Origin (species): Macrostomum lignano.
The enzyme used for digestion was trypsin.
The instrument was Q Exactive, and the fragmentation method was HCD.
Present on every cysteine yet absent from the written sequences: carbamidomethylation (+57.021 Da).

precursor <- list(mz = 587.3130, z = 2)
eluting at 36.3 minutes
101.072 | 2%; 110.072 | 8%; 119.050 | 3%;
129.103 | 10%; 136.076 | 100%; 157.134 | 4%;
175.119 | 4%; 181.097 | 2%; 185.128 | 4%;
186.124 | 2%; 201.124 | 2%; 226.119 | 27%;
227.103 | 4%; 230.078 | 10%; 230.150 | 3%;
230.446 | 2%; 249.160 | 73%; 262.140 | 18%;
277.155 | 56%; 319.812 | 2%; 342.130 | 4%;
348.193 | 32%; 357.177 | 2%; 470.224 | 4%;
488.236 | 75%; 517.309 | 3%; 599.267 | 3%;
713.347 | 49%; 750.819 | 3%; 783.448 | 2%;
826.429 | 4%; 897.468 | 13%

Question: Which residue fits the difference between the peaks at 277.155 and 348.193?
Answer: A difference of 71.038 is observed; it matches alanine (A), residue mass 71.037.

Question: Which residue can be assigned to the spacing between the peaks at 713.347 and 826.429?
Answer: The gap amounts to 113.082; the matching residue is leucine or isoleucine (L/I) at residue mass 113.084.

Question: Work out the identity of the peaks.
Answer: 262.140 y2, 488.236 y4, 713.347 y6, 357.177 y6 2+, 826.429 y7, 897.468 y8, 277.155 b2, 348.193 b3, 783.448 b7, 129.103 y1-H2O, 470.224 y4-H2O, 599.267 y5-NH3, 249.160 a2, 157.134 internal-LA-CO, 185.128 internal-LA, 226.119 internal-PQ, 227.103 internal-PE, 342.130 internal-PED, 101.072 Imm-Q, 136.076 Imm-Y

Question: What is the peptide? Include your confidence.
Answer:
1. YLALPQPEDK (almost certain, 99%)

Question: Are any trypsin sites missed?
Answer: No.

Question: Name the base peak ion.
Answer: The ion observed at m/z 136.076 is Imm-Y. It represents the immonium ion of tyrosine.

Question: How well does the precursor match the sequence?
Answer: The theoretical m/z is 587.3111, which gives an error of +3.2 ppm.